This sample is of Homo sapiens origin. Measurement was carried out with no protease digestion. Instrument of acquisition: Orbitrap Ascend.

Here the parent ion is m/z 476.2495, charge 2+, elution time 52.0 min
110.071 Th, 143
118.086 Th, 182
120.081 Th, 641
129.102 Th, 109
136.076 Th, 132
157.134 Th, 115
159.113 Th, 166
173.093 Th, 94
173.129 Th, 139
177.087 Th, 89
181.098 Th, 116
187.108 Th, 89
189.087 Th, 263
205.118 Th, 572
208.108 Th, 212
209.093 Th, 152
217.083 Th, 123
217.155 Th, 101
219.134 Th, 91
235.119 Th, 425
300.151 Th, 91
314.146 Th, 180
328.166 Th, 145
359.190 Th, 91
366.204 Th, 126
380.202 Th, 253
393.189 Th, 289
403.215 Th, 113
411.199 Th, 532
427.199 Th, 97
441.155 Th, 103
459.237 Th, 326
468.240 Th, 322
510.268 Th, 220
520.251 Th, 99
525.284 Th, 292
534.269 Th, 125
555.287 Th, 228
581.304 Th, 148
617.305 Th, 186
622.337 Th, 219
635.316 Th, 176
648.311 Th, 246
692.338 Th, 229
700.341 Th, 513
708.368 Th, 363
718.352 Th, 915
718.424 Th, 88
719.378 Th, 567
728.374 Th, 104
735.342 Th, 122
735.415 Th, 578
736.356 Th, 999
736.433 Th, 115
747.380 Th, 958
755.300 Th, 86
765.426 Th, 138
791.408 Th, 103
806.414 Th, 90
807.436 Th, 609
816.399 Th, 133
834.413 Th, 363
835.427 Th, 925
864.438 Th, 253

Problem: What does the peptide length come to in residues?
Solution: Residue count: 9.

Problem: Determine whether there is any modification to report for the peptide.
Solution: Nope.

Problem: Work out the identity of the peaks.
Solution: [(118.09, "y1"), (120.08, "Imm-F"), (187.11, "y2-H2O"), (189.09, "a2"), (205.12, "y2"), (217.08, "b2"), (520.25, "b4"), (648.31, "b6"), (735.42, "y7"), (747.38, "b7"), (806.41, "a8"), (816.40, "b8-H2O"), (834.41, "b8")]

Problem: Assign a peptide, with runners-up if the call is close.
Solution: SEFRAGVSV [99%]

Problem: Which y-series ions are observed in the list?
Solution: y1, y2 and y7.

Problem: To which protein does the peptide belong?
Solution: Carboxymethylenebutenolidase homolog (CMBL, Q96DG6), residues 146 to 154.

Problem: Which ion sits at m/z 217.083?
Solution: m/z 217.083 is identified as b2, representing the first 2 residues (SE), charge 1+.

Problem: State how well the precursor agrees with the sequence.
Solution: Computed m/z 476.2483, giving +2.4 ppm error.